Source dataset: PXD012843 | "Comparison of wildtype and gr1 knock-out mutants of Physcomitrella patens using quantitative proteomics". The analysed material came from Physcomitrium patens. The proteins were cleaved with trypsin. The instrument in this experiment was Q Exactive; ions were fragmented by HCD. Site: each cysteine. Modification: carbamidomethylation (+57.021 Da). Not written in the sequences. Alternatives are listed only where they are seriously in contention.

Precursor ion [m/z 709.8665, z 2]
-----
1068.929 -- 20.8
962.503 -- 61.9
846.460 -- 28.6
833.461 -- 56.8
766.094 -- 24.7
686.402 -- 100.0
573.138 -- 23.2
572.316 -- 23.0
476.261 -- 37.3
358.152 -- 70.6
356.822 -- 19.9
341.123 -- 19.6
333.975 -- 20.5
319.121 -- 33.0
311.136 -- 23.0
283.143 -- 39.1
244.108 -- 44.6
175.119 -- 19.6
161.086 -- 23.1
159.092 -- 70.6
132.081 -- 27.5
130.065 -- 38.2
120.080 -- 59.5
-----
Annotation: 175.12 -> y1, 476.26 -> y4, 686.40 -> y6, 833.46 -> y7, 962.50 -> y8, 244.11 -> b2, 358.15 -> b3, 572.32 -> y5-17, 341.12 -> b3-17, 120.08 -> immonium F, 159.09 -> immonium W
Candidates:
1. WGNVEFPLPFGR (secure, 99%)
Error: +2.9 ppm; Share of listed intensity explained: 64%; Bond coverage: 7 of 11; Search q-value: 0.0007